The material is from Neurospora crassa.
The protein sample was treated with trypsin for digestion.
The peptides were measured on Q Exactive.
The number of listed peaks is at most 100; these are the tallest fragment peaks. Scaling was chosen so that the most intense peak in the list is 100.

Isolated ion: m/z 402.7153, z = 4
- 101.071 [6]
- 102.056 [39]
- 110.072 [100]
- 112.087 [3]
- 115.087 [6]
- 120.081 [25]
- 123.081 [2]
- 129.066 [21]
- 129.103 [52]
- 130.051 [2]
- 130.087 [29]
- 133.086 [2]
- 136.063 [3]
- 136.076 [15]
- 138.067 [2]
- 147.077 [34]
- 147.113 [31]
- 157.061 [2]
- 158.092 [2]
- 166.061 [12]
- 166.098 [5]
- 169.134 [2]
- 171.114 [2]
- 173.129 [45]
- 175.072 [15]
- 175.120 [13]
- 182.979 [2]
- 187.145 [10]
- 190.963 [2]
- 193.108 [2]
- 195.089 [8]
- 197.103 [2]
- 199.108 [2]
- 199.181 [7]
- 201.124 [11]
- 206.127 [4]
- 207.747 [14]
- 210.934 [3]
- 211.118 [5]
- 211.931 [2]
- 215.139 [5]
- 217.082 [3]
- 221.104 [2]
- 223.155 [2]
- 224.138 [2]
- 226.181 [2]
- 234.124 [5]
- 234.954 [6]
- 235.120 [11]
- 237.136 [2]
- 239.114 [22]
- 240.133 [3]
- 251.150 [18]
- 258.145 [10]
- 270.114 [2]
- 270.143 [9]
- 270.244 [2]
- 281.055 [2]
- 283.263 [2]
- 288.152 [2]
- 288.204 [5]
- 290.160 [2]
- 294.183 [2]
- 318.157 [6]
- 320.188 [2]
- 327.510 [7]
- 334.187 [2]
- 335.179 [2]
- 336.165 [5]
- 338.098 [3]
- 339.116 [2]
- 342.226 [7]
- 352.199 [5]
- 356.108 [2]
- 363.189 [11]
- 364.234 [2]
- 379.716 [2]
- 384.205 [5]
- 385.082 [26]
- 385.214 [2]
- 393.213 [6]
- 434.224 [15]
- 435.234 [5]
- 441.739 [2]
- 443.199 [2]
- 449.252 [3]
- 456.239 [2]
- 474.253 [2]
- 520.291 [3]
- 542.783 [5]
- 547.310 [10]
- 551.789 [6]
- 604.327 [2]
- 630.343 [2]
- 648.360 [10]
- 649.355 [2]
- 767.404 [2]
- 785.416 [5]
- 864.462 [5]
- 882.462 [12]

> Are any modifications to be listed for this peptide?
Modifications to report: none.

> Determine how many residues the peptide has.
Peptide length = 15 residues.

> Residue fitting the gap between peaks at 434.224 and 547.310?
Taking the difference yields 113.086, in agreement with leucine or isoleucine (L/I), residue mass 113.084.

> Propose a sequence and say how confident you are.
1. SSSLIHTPHTLASEK | 0.98

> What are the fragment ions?
y(1) +K at 147.11 | y(3) +SE at 363.19 | y(4) +A at 434.22 | y(5) +L at 547.31 | y(6) +T at 648.36 | y(7) +H at 785.42 | y(7)(2+) at 393.21 | y(8) +P at 882.46 | y(8)(2+) at 441.74 | b(2) +SS at 175.07 | y(1)-H2O at 129.10 | y(1)-NH3 at 130.09 | y(2)-H2O at 258.15 | y(6)-H2O at 630.34 | y(7)-H2O at 767.40 | y(7)-H2O(2+) at 384.21 | y(8)-H2O at 864.46 | y(10)-H2O(2+) at 551.79 | b(2)-H2O at 157.06 | a(2) at 147.08 | int. HTP-H2O at 318.16 | int. IHT-H2O at 334.19 | int. HTP at 336.17 | int. IHT at 352.20 | int. LIH at 364.23 | int. IHTP at 449.25 | int. PHTLA at 520.29 | E immonium at 102.06 | H immonium at 110.07

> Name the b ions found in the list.
b2.

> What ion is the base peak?
m/z 110.072 = H immonium; the immonium ion of histidine.